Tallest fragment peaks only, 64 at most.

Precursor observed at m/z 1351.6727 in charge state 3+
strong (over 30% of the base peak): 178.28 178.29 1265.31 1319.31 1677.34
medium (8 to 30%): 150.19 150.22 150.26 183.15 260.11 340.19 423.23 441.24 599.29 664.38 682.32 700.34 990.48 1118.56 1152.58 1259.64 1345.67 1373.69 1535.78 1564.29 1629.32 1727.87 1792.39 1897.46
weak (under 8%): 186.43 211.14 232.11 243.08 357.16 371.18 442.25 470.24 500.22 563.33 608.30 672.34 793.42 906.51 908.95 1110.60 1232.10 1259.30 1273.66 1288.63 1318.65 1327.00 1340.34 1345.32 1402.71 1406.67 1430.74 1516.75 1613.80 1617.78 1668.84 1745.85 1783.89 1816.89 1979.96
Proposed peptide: VC(+57.02)PIETPEGPNIGLIN(-17.03)SLSVYAQTNEYGFLETPYRK (prob. 70%)
Measured neutral mass: 4051.996 Da
Explained peaks: y4 563.33, y5 664.38, y6 793.42, y7 906.51, y9 1110.60, y10 1273.66, y11 1402.71, y12 1516.75, y13 1617.78, y14 1745.85, y15 1816.89, y15²⁺ 908.95, y16 1979.96, y16²⁺ 990.48, y21²⁺ 1232.10, y22²⁺ 1288.63, y24²⁺ 1373.69, y27²⁺ 1535.78, y28²⁺ 1564.29, y30²⁺ 1677.34, y31²⁺ 1727.87, y32²⁺ 1792.39, y34²⁺ 1897.46, y34³⁺ 1265.31, y35³⁺ 1318.65, b2 260.11, b3 357.16, b4 470.24, b5 599.29, b6 700.34, y30-NH3²⁺ 1668.84, b6-H2O 682.32, a2 232.11, a4 442.25, a6 672.34, precursor-H2O³⁺ 1345.67, internal PI-CO 183.15, internal PI 211.14, internal PIE 340.19, internal C(+57.02)PI 371.18, internal PIET 441.24, internal C(+57.02)PIE 500.22, internal PEGPNI 608.30

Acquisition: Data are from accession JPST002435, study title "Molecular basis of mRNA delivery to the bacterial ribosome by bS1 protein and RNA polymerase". organism=Escherichia coli. Sample conditions: fraction: peptide SEC fraction 5. Peptides were generated by digestion with trypsin. MS/MS on Orbitrap Fusion Lumos, fragmentation by HCD.